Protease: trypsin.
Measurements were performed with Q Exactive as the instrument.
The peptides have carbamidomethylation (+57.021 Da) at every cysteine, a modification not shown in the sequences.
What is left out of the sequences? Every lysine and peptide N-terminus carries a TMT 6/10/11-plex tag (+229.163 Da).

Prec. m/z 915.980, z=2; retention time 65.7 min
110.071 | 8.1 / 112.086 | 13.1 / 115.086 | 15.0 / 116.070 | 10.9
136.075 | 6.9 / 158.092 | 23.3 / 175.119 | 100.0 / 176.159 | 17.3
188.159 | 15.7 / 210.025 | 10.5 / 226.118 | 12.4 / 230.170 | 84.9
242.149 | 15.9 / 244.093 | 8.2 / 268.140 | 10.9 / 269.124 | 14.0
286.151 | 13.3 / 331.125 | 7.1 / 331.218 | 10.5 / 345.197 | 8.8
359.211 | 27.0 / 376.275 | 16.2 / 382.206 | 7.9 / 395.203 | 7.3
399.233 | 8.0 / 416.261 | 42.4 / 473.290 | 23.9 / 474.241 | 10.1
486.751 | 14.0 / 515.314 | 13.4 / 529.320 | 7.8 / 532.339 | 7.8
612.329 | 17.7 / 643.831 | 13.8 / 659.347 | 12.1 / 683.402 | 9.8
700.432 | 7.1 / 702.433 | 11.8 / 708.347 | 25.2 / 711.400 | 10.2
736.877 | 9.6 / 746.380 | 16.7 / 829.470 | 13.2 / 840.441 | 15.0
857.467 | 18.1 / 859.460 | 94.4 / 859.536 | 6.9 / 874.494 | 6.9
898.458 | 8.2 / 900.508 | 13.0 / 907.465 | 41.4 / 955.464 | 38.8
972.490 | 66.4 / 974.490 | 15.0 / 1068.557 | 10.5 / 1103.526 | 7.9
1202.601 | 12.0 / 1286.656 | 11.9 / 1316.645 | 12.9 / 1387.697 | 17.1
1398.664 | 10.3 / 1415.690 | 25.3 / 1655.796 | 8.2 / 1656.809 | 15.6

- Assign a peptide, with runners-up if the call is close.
    ERNVEDLSGGELQR (confident, 99%)

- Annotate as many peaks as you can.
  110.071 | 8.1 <unassigned> / 112.086 | 13.1 <imm R-NH3> / 115.086 | 15.0 <unassigned> / 116.070 | 10.9 <unassigned>
136.075 | 6.9 <unassigned> / 158.092 | 23.3 <y1-NH3> / 175.119 | 100.0 <y1> / 176.159 | 17.3 <unassigned>
188.159 | 15.7 <unassigned> / 210.025 | 10.5 <unassigned> / 226.118 | 12.4 <unassigned> / 230.170 | 84.9 <cleaved tag>
242.149 | 15.9 <int LQ> / 244.093 | 8.2 <int GGE> / 268.140 | 10.9 <unassigned> / 269.124 | 14.0 <unassigned>
286.151 | 13.3 <y2-NH3> / 331.125 | 7.1 <int SGGE> / 331.218 | 10.5 <a1> / 345.197 | 8.8 <unassigned>
359.211 | 27.0 <b1> / 376.275 | 16.2 <unassigned> / 382.206 | 7.9 <unassigned> / 395.203 | 7.3 <unassigned>
399.233 | 8.0 <y3-NH3> / 416.261 | 42.4 <y3> / 473.290 | 23.9 <unassigned> / 474.241 | 10.1 <unassigned>
486.751 | 14.0 <unassigned> / 515.314 | 13.4 <b2> / 529.320 | 7.8 <unassigned> / 532.339 | 7.8 <unassigned>
612.329 | 17.7 <b3-NH3> / 643.831 | 13.8 <b10++> / 659.347 | 12.1 <y6> / 683.402 | 9.8 <unassigned>
700.432 | 7.1 <unassigned> / 702.433 | 11.8 <unassigned> / 708.347 | 25.2 <b11++> / 711.400 | 10.2 <b4-NH3>
736.877 | 9.6 <y13++> / 746.380 | 16.7 <y7> / 829.470 | 13.2 <a5> / 840.441 | 15.0 <b5-NH3>
857.467 | 18.1 <b5> / 859.460 | 94.4 <y8> / 859.536 | 6.9 <unassigned> / 874.494 | 6.9 <unassigned>
898.458 | 8.2 <unassigned> / 900.508 | 13.0 <unassigned> / 907.465 | 41.4 <prec-NH3++> / 955.464 | 38.8 <b6-NH3>
972.490 | 66.4 <b6> / 974.490 | 15.0 <y9> / 1068.557 | 10.5 <b7-NH3> / 1103.526 | 7.9 <y10>
1202.601 | 12.0 <y11> / 1286.656 | 11.9 <b10> / 1316.645 | 12.9 <y12> / 1387.697 | 17.1 <a11>
1398.664 | 10.3 <b11-NH3> / 1415.690 | 25.3 <b11> / 1655.796 | 8.2 <unassigned> / 1656.809 | 15.6 <unassigned>

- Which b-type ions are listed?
  b1, b2, b5, b6, b10 and b11.